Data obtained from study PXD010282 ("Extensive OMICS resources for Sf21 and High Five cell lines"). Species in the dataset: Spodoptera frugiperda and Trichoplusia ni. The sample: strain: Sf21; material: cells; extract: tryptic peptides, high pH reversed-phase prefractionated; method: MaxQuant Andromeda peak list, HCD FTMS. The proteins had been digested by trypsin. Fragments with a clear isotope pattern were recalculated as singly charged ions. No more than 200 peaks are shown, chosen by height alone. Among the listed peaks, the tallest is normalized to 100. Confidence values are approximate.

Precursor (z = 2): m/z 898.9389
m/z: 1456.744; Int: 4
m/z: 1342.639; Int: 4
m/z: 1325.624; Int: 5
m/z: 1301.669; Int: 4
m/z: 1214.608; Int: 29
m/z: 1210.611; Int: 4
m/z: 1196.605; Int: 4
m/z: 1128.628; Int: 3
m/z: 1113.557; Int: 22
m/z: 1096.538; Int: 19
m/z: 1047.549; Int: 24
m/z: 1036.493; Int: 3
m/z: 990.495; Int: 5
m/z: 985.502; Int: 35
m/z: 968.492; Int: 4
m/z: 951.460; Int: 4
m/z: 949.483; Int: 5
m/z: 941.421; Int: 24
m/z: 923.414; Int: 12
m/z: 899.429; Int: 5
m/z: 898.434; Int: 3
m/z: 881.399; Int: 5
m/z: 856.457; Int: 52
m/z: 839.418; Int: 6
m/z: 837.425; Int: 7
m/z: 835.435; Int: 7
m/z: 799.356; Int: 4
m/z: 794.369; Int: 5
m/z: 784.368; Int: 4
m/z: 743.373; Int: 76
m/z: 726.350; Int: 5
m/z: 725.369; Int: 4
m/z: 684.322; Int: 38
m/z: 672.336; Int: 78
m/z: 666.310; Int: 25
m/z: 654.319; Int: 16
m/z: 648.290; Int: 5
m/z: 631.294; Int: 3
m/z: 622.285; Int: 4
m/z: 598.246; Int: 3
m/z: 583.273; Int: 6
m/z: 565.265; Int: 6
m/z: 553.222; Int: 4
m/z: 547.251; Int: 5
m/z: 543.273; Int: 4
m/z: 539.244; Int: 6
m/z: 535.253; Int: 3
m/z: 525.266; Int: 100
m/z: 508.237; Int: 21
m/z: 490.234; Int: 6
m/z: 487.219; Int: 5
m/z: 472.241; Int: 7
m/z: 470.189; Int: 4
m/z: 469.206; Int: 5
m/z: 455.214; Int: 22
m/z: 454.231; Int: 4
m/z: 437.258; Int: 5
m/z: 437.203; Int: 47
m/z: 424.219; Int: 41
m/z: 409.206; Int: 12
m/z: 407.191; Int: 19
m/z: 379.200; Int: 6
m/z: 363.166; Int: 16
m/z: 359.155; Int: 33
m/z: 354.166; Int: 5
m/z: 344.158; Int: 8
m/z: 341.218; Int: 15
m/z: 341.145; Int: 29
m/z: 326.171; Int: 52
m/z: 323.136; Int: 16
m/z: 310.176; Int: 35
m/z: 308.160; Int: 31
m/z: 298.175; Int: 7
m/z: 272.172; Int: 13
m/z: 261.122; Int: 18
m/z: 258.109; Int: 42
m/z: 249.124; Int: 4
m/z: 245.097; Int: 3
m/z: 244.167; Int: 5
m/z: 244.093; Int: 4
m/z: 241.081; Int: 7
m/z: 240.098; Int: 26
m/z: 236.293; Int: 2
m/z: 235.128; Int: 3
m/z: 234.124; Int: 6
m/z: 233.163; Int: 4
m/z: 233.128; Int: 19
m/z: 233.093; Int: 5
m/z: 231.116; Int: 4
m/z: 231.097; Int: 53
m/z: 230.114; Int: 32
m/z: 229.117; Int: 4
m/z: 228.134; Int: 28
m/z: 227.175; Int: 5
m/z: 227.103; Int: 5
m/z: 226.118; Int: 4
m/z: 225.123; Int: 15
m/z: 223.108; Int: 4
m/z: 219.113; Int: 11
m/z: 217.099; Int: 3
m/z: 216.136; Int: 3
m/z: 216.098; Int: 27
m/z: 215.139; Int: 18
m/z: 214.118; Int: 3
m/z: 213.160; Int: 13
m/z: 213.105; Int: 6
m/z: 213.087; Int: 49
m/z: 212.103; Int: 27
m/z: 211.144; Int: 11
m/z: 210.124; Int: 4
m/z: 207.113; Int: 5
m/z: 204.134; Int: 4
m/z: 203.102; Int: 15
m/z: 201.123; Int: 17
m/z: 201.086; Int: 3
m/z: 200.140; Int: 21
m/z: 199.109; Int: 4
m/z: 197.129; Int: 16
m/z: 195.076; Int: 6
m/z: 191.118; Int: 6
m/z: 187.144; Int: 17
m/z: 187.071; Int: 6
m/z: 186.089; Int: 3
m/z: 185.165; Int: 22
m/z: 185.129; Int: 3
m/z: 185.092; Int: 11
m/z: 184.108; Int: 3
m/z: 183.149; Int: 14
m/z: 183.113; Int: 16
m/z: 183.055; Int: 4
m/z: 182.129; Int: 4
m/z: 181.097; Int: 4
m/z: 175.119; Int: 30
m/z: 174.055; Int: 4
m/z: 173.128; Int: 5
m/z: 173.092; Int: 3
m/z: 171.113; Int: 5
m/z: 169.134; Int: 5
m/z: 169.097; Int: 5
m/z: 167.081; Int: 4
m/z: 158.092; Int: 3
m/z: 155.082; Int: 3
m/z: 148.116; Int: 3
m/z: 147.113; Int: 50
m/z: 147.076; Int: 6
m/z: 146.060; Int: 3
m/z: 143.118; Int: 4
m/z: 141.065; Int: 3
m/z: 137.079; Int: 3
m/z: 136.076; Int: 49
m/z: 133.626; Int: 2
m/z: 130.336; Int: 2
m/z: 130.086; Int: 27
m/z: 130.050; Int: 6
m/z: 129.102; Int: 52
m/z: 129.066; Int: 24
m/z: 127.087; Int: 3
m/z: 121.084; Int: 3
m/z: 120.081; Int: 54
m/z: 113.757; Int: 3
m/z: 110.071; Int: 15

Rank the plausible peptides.
(pyro)-QLTEQTQELAFTNYK
Estimated confidence: 99%

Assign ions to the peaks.
- 147.113: y1
- 310.176: y2
- 424.219: y3
- 525.266: y4
- 672.336: y5
- 743.373: y6
- 856.457: y7
- 985.502: y8
- 1113.557: y9
- 1214.608: y10
- 225.123: b2
- 326.171: b3
- 455.214: b4
- 583.273: b5
- 684.322: b6
- 941.421: b8
- 129.102: y1-H2O
- 130.086: y1-NH3
- 407.191: y3-NH3
- 508.237: y4-NH3
- 654.319: y5-H2O
- 725.369: y6-H2O
- 726.350: y6-NH3
- 1096.538: y9-NH3
- 1196.605: y10-H2O
- 207.113: b2-H2O
- 308.160: b3-H2O
- 437.203: b4-H2O
- 565.265: b5-H2O
- 666.310: b6-H2O
- 794.369: b7-H2O
- 923.414: b8-H2O
- 1036.493: b9-H2O
- 197.129: a2
- 298.175: a3
- 185.129: internal-LA
- 187.144: internal-LT-CO
- 191.118: internal-AF-CO
- 203.102: internal-TE-CO
- 212.103: internal-QT-H2O
- 213.087: internal-TE-H2O
- 215.139: internal-LT
- 216.098: internal-TN
- 219.113: internal-AF
- 230.114: internal-QT
- 231.097: internal-TE
- 240.098: internal-EQ-H2O
- 249.124: internal-FT
- 258.109: internal-EQ
- 341.145: internal-TEQ-H2O
- 359.155: internal-TEQ
- 363.166: internal-FTN
- 472.241: internal-LTEQ
- 120.081: Imm-F
- 136.076: Imm-Y
- 121.084: Imm-F M+1
- 137.079: Imm-Y M+1
- 148.116: y1 M+1
- 213.105: internal-QT-H2O M+1
- 217.099: internal-TN M+1
- 231.116: internal-QT M+1